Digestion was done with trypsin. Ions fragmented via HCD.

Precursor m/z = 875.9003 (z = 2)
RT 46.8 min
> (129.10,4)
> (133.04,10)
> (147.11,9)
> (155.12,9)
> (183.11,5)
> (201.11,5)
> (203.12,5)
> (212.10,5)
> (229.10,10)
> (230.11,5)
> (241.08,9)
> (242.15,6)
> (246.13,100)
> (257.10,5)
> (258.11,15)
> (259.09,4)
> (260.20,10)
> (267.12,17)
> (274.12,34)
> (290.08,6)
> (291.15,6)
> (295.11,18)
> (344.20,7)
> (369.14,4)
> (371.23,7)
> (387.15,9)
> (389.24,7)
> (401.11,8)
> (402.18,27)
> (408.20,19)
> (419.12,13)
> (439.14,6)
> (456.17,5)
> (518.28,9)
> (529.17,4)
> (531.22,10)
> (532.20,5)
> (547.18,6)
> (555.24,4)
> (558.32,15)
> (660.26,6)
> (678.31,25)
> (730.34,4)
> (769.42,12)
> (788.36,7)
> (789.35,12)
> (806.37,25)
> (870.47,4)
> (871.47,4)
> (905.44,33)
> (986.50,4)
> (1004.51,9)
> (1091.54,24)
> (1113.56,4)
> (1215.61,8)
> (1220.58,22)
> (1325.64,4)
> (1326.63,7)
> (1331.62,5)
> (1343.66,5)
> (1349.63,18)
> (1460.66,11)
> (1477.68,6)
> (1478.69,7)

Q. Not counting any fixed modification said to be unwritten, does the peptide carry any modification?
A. Yes, this peptide carries carbamidomethylation on C1 and carbamidomethylation on C10.

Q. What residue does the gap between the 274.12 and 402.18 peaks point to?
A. It works out to 128.06, which fits glutamine (Q) (residue mass 128.06).

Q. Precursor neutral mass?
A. Neutral mass: 1749.786 Da; formula: (m/z − 1.00728) × 2.

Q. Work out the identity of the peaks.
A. 147.11 (y1); 260.20 (y2); 389.24 (y3); 518.28 (y4); 678.31 (y5); 806.37 (y6); 905.44 (y7); 1004.51 (y8); 1091.54 (y9); 1220.58 (y10); 1349.63 (y11); 1477.68 (y12); 274.12 (b2); 402.18 (b3); 531.22 (b4); 660.26 (b5); 129.10 (y1-H2O); 371.23 (y3-H2O); 788.36 (y6-H2O); 789.35 (y6-NH3); 986.50 (y8-H2O); 1331.62 (y11-H2O); 1460.66 (y12-NH3); 730.34 (y12-H2O++); 133.04 (a1); 246.13 (a2); 230.11 (int(QE-CO)); 241.08 (int(EE-H2O)); 242.15 (int(LQ)); 258.11 (int(QE)); 259.09 (int(EE)); 290.08 (int(C(+57.02)E)); 369.14 (int(QEE-H2O)); 387.15 (int(QEE)); 401.11 (int(C(+57.02)EE-H2O)); 419.12 (int(C(+57.02)EE)); 532.20 (int(C(+57.02)EEL)); 547.18 (int(QC(+57.02)EE)); 1478.69 (y12 isotope)

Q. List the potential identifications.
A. C(+57.02)LQEESVVQC(+57.02)EELK (prob. 99%)

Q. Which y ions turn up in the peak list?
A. y1, y2, y3, y4, y5, y6, y7, y8, y9, y10, y11 and y12.